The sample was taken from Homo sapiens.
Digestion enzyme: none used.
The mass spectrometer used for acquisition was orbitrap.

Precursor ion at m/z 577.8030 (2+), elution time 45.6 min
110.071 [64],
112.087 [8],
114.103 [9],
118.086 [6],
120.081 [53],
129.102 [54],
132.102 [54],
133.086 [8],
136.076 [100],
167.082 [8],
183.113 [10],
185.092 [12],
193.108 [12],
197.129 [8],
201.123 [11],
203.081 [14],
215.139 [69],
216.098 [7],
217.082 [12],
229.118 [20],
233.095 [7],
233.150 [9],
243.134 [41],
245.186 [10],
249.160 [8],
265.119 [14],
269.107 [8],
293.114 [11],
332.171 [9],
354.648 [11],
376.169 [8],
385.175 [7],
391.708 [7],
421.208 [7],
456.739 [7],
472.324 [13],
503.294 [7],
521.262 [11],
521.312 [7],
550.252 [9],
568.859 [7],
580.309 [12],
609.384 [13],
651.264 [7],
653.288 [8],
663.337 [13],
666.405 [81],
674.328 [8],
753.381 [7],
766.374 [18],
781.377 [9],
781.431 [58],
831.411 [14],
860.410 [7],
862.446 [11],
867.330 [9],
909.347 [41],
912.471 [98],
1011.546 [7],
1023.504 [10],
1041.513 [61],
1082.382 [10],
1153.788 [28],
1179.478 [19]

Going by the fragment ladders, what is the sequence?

Taking the precursor at m/z 577.8030 with its charge of 2+, we get a neutral mass of 1153.591 Da.

In the y series, reading runs from the C-terminus and begins at water plus a proton (19.018):
y1 132.102: +113.084 = L/I
y2 245.186: +113.084 = L/I
y4 472.324: +227.138 = a gap that fits A + R, or L/I + N, or Q + V (order open)
y5 609.384: +137.060 = H
y6 666.405: +57.021 = G
y7 781.431: +115.026 = D
y8 912.471: +131.040 = M
y9 1041.513: +129.042 = E
Last y ion to whole peptide (MH+): 113.09 = L/I

b ladder as read from the N-terminus, with a proton (1.007) as the base:
b2 243.134: +242.127 = a gap that fits E + L/I, or K + N (order open)
b(n) 1023.504: +780.370 = residues left unassigned
From: last b ion; to: whole peptide (MH+ - H2O); difference: 113.08 = L/I

Sequence with mass gaps: LEMDGH[gap 227.138]LL. Mass does not tell L from I, so L stands for either.

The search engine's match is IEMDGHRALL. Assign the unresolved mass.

The gap of 227.138 is RA, calculated 227.138.
Peptide mass: 1153.591 Da (calculated).

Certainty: high, 99%
Ions assigned: 110.071 (imm H) | 112.087 (imm R-NH3) | 132.102 (y1) | 215.139 (a2) | 243.134 (b2) | 245.186 (y2) | 456.739 (y8(2+)) | 472.324 (y4) | 521.262 (y9(2+)) | 609.384 (y5) | 666.405 (y6) | 781.431 (y7) | 912.471 (y8) | 1023.504 (b9) | 1041.513 (y9)